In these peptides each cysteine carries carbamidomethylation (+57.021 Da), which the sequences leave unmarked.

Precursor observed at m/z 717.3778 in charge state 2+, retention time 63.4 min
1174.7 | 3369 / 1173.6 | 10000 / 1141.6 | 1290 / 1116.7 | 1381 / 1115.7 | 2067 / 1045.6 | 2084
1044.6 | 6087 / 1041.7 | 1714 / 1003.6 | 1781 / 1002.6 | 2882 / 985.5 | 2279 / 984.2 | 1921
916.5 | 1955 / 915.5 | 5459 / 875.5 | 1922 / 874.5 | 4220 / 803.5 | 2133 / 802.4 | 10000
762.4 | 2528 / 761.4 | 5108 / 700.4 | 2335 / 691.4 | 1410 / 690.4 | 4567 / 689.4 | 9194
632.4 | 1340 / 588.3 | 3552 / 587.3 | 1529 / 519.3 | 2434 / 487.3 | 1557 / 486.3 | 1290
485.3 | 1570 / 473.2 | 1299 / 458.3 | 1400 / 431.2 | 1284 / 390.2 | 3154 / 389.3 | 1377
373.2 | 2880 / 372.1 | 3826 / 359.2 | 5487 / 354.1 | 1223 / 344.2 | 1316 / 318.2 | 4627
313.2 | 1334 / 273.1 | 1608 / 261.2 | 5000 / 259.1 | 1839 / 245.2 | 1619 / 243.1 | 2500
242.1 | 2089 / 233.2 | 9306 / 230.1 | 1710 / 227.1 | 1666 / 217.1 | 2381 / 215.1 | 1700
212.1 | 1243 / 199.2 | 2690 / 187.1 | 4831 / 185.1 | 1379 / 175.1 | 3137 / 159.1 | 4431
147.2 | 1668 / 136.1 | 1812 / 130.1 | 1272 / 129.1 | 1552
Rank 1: SVMLQ(+0.98)IAATELEK - 0.70 or SVMLQIAATELEK with an M+1 precursor - 0.25
Protein: Troponin I, fast skeletal muscle (TNNI2, P48788); Protein positions: 20-32; Taxon: Homo sapiens; Neutral mass: 1432.741 Da
Fragment ions (best match): 761.4 (y7), 187.1 (b2), 318.2 (b3), 690.4 (y6), 159.1 (a2), 874.5 (y8), 762.4 (y7 isotope), 985.5 (y9-H2O), 875.5 (y8 isotope), 259.1 (y2-NH3), 147.2 (y1), 129.1 (y1-H2O), 691.4 (y6 isotope), 389.3 (y3), 1141.6 (b11-NH3), 431.2 (b4)

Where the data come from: The analysed material came from Homo sapiens. Experimental condition: material: skeletal muscle biopsy; clinical group: healthy (no neuromuscular disorder); extract: whole tissue protein lysate, tryptic digest. The proteins underwent trypsin digestion. Mass spectrometer Orbitrap Fusion Lumos, fragmentation HCD. MS2 resolution: low (0.5 m/z tolerance).